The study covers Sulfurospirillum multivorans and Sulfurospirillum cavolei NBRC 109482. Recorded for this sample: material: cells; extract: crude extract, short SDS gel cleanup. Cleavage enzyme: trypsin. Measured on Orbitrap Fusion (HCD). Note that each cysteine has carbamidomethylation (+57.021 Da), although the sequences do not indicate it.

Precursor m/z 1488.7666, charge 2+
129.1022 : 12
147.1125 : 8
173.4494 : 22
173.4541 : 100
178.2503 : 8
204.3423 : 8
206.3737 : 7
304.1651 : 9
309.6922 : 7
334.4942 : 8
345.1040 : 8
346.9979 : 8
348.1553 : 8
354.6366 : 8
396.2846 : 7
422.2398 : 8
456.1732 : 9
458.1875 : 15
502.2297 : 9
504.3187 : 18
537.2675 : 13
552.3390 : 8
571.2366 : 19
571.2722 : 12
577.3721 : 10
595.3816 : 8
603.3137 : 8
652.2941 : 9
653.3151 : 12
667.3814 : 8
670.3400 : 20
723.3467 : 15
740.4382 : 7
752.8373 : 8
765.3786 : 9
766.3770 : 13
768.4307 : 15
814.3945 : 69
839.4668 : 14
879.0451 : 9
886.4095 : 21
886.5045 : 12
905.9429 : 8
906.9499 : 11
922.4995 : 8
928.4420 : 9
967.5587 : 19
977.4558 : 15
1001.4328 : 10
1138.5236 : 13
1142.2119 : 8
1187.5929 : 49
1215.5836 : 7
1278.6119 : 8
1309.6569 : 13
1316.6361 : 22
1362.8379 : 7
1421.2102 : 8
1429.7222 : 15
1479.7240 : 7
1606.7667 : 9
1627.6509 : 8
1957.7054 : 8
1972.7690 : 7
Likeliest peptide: IVLNDDLPDENPVIIEPLYPENTEPK (90%)
PTMs: none; Molecular formula: C134H210N30O46; Calculated monoisotopic mass: 2975.5015 Da; Precursor error: +5.7 ppm; Matched intensity: 35%; Protein match: Cell division protein FtsK (ftsK, A0AA86DY68); Residues: 163-188; Observed mass: 2975.519 Da
Identified fragments:
129.1022 : 12 (y1-H2O)
147.1125 : 8 (y1)
173.4494 : 22 (none)
173.4541 : 100 (none)
178.2503 : 8 (none)
204.3423 : 8 (none)
206.3737 : 7 (none)
304.1651 : 9 (none)
309.6922 : 7 (none)
334.4942 : 8 (none)
345.1040 : 8 (NDD internal)
346.9979 : 8 (none)
348.1553 : 8 (none)
354.6366 : 8 (none)
396.2846 : 7 (none)
422.2398 : 8 (none)
456.1732 : 9 (PDEN internal)
458.1875 : 15 (LNDD internal)
502.2297 : 9 (none)
504.3187 : 18 (none)
537.2675 : 13 (none)
552.3390 : 8 (PVIIE internal)
571.2366 : 19 (PENTE internal)
571.2722 : 12 (y5-NH3)
577.3721 : 10 (none)
595.3816 : 8 (none)
603.3137 : 8 (none)
652.2941 : 9 (PDENPV internal)
653.3151 : 12 (b6-NH3)
667.3814 : 8 (none)
670.3400 : 20 (b6)
723.3467 : 15 (none)
740.4382 : 7 (none)
752.8373 : 8 (none)
765.3786 : 9 (none)
766.3770 : 13 (none)
768.4307 : 15 (none)
814.3945 : 69 (y7)
839.4668 : 14 (none)
879.0451 : 9 (none)
886.4095 : 21 (none)
886.5045 : 12 (none)
905.9429 : 8 (none)
906.9499 : 11 (none)
922.4995 : 8 (none)
928.4420 : 9 (none)
967.5587 : 19 (none)
977.4558 : 15 (y8)
1001.4328 : 10 (none)
1138.5236 : 13 (none)
1142.2119 : 8 (none)
1187.5929 : 49 (y10)
1215.5836 : 7 (none)
1278.6119 : 8 (none)
1309.6569 : 13 (none)
1316.6361 : 22 (y11)
1362.8379 : 7 (none)
1421.2102 : 8 (none)
1429.7222 : 15 (y12)
1479.7240 : 7 (none)
1606.7667 : 9 (none)
1627.6509 : 8 (none)
1957.7054 : 8 (none)
1972.7690 : 7 (none)